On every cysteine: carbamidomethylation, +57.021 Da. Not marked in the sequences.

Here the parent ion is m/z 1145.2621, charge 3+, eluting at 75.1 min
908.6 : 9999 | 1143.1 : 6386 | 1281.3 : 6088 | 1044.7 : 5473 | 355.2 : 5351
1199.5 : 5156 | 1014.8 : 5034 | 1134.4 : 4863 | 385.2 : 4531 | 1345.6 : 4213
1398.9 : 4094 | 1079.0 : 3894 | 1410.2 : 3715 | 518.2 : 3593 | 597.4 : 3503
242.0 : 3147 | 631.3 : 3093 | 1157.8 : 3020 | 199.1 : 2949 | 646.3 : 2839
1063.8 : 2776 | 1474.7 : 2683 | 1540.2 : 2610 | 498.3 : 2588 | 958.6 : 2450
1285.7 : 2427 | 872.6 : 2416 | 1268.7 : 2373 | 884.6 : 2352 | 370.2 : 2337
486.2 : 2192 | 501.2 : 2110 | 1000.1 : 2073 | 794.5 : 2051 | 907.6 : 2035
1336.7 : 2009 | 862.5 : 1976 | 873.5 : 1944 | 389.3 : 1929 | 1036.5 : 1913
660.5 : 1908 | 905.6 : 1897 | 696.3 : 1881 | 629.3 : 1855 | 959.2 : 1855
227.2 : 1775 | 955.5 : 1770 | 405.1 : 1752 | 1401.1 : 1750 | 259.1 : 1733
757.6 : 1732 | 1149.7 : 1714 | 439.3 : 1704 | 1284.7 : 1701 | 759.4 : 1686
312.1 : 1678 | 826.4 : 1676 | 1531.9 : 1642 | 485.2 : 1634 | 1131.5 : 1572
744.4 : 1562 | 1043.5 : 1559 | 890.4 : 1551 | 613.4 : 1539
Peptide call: ILQMEEEYIQQLCEDIIQLK(+8.01)PDVVITEK(+8.01) (confidence 0.99)
Calculated mass: 3432.7743 Da
Explained intensity: 57%
Taxon: Homo sapiens
Order not shown by the fragments: C13-I16, P21-D22, T26-K28
What each peak is:
908.6 : 9999 = y8 | 1143.1 : 6386 = y19²⁺ | 1281.3 : 6088 = y21²⁺ | 1044.7 : 5473 = y9 | 355.2 : 5351 = b3
1199.5 : 5156 = y20²⁺ | 1014.8 : 5034 = y17²⁺ | 1134.4 : 4863 = n/a | 385.2 : 4531 = y3 | 1345.6 : 4213 = y22²⁺
1398.9 : 4094 = y12 | 1079.0 : 3894 = y18²⁺ | 1410.2 : 3715 = y23²⁺ | 518.2 : 3593 = n/a | 597.4 : 3503 = y5
242.0 : 3147 = n/a | 631.3 : 3093 = n/a | 1157.8 : 3020 = y10 | 199.1 : 2949 = n/a | 646.3 : 2839 = n/a
1063.8 : 2776 = n/a | 1474.7 : 2683 = y24²⁺ | 1540.2 : 2610 = y25²⁺ | 498.3 : 2588 = y4 | 958.6 : 2450 = y16²⁺
1285.7 : 2427 = y11 | 872.6 : 2416 = n/a | 1268.7 : 2373 = y11-NH3 | 884.6 : 2352 = n/a | 370.2 : 2337 = n/a
486.2 : 2192 = b4 | 501.2 : 2110 = n/a | 1000.1 : 2073 = n/a | 794.5 : 2051 = n/a | 907.6 : 2035 = n/a
1336.7 : 2009 = y22-H2O²⁺ | 862.5 : 1976 = n/a | 873.5 : 1944 = n/a | 389.3 : 1929 = n/a | 1036.5 : 1913 = b8
660.5 : 1908 = n/a | 905.6 : 1897 = n/a | 696.3 : 1881 = y6 | 629.3 : 1855 = n/a | 959.2 : 1855 = n/a
227.2 : 1775 = b2 | 955.5 : 1770 = n/a | 405.1 : 1752 = n/a | 1401.1 : 1750 = n/a | 259.1 : 1733 = n/a
757.6 : 1732 = n/a | 1149.7 : 1714 = b9 | 439.3 : 1704 = n/a | 1284.7 : 1701 = n/a | 759.4 : 1686 = n/a
312.1 : 1678 = n/a | 826.4 : 1676 = n/a | 1531.9 : 1642 = n/a | 485.2 : 1634 = n/a | 1131.5 : 1572 = b9-H2O
744.4 : 1562 = b6 | 1043.5 : 1559 = n/a | 890.4 : 1551 = y8-H2O | 613.4 : 1539 = n/a

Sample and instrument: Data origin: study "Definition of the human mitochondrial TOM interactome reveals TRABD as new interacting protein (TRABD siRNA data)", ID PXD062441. Source organism: Homo sapiens. Sample conditions: strain: HEK293 Flp-In T-REx; material: whole cell lysate; medium: SILAC DMEM high glucose with 10% dialyzed FBS; time: 72 h after siRNA transfection; silac mix: TRABD siRNA versus non-targeting siRNA. Digestion enzyme: trypsin. MS2 spectra: HCD, acquired on Orbitrap Ascend. Fragment m/z values are accurate only to about 0.5.